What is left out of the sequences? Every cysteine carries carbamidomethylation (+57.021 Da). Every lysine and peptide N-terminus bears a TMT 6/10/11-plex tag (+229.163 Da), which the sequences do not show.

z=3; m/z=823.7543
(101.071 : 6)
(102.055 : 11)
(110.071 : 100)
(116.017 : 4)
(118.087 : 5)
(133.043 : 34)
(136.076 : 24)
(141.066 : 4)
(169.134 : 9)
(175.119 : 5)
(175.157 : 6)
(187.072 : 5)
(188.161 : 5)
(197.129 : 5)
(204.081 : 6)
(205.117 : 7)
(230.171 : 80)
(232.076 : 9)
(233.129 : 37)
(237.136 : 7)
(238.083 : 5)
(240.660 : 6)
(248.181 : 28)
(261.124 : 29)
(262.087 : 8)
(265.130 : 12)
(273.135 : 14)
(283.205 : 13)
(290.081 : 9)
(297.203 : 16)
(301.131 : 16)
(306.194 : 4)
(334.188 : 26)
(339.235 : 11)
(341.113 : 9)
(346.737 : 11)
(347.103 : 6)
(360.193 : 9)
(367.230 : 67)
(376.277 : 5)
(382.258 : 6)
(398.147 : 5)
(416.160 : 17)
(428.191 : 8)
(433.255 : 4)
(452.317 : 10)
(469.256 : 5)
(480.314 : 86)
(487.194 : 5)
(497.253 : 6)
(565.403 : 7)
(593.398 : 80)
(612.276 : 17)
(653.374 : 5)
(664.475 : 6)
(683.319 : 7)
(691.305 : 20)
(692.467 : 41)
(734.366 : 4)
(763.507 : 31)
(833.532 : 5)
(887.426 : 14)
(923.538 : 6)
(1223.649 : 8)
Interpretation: HIIVACEGNPYVPVH(ox)FDASV
Confidence: 70%
Next best: other (30%)
Precursor neutral mass: 2468.241 Da
Fragment assignments: imm(E) at 102.055, imm(H) at 110.071, y1 at 118.087, imm(C(cam)) at 133.043, imm(Y) at 136.076, VP-CO internal at 169.134, EG internal at 187.072, VP internal at 197.129, AC-CO internal at 204.081, y2 at 205.117, whole tag at 230.171, AC internal at 232.076, PY-CO internal at 233.129, b2²⁺ at 240.660, PY internal at 261.124, CE-CO internal at 262.087, H(ox)F-CO internal at 273.135, CE internal at 290.081, b3²⁺ at 297.203, H(ox)F internal at 301.131, a1 at 339.235, b4²⁺ at 346.737, CEG internal at 347.103, PYV internal at 360.193, b1 at 367.230, b5²⁺ at 382.258, H(ox)FD internal at 416.160, a2 at 452.317, b2 at 480.314, H(ox)FDA internal at 487.194, PVH(ox)F internal at 497.253, a3 at 565.403, b3 at 593.398, PVH(ox)FD internal at 612.276, a4 at 664.475, PVH(ox)FDA internal at 683.319, y6 at 691.305, b4 at 692.467, b5 at 763.507, y8 at 887.426, b6 at 923.538, b9 at 1223.649

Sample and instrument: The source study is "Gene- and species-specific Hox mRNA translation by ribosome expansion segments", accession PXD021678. Organism: Mus musculus. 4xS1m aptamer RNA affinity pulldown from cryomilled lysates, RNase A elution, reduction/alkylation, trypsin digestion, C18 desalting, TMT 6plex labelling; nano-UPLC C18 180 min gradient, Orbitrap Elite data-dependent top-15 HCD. Sample conditions: strain: C3H/10T1/2; material: cell lysate; extract: 4xS1m aptamer RNA pulldown, RNase A eluate. Digestion was done with trypsin. Instrument = LTQ Orbitrap Elite; fragmentation = HCD.